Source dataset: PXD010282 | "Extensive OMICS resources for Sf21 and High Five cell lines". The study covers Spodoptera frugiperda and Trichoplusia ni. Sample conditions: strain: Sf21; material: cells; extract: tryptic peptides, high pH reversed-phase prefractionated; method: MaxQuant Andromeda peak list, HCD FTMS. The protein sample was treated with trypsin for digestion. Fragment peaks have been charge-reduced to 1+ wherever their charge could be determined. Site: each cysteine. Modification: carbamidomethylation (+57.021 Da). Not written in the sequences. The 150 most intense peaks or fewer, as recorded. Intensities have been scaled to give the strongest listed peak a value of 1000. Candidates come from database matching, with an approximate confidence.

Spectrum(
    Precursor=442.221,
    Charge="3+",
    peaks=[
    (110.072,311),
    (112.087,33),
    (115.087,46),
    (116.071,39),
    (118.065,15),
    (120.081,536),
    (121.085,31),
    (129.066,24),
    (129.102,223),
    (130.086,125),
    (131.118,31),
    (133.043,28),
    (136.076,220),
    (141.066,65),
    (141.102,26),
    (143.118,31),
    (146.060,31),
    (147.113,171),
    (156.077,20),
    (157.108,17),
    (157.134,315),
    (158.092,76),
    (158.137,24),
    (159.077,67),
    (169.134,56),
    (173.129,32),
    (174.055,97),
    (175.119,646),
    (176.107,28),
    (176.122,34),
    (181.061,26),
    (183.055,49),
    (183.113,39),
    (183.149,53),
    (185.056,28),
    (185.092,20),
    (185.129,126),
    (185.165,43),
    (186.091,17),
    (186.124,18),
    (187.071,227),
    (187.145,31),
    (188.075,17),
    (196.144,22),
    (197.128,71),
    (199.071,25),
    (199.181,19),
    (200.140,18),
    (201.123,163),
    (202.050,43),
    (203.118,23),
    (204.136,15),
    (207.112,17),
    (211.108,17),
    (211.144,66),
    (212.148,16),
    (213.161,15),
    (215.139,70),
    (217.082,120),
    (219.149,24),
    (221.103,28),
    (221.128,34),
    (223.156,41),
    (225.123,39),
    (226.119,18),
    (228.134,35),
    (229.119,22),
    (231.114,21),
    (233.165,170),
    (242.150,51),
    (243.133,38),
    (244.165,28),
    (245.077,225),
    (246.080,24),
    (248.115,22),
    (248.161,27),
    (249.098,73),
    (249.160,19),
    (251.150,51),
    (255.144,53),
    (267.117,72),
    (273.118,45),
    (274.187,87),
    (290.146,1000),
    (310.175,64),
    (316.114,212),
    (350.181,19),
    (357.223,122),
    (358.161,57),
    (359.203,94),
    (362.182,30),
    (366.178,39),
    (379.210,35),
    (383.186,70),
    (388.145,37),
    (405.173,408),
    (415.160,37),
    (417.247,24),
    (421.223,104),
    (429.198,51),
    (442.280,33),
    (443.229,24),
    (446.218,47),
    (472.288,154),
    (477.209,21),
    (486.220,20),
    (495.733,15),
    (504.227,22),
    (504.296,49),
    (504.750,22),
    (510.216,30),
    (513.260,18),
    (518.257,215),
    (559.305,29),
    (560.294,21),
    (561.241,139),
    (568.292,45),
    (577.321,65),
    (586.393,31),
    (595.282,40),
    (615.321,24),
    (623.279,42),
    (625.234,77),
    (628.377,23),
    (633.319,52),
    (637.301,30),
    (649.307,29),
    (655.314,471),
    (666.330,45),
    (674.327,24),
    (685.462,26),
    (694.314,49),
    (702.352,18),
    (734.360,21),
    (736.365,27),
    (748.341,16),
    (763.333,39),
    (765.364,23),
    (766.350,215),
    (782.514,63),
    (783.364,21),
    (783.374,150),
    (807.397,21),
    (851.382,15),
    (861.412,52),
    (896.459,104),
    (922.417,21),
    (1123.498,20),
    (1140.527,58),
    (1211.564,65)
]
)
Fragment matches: y(1) +R (175.119) | y(2) +D (290.146) | y(3) +N(+0.98) (405.173) | y(4) +I (518.257) | y(5) +H (655.314) | y(6) +Q (783.374) | y(7) +L (896.459) | y(9) +DE (1140.527) | y(10) +A (1211.564) | b(2) +IA (185.129) | b(4) +DE (429.198) | b(7) +LQH (807.397) | y(1)-H2O (157.108) | y(1)-NH3 (158.092) | y(2)-NH3 (273.118) | y(3)-NH3 (388.145) | y(5)-H2O (637.301) | y(6)-H2O (765.364) | y(6)-NH3 (766.350) | y(6)-H2O++ (383.186) | y(9)-NH3 (1123.498) | a(2) (157.134) | internal-AD-CO (159.077) | internal-AD (187.071) | internal-IN(+0.98)-CO (201.123) | internal-EL-CO (215.139) | internal-DE-CO (217.082) | internal-HI-CO (223.156) | internal-EL-H2O (225.123) | internal-IN(+0.98) (229.119) | internal-LQ (242.150) | internal-EL (243.133) | internal-DE (245.077) | internal-HI (251.150) | internal-ADE (316.114) | internal-DEL (358.161) | internal-HIN(+0.98) (366.178) | internal-LQH (379.210) | internal-DELQ (486.220) | imm H (110.072) | imm R-NH3 (112.087) | a(2) 13C (158.137) | y(1) 13C (176.122) | internal-AD 13C (188.075) | internal-DE 13C (246.080)
Best hit: IADELQHIN(+0.98)DR
Match confidence: almost certain
Modified residues: deamidation on N9 | Matched intensity: 54% | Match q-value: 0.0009 | Neutral mass: 1323.641 Da | Stretches of unproven order: D3-E4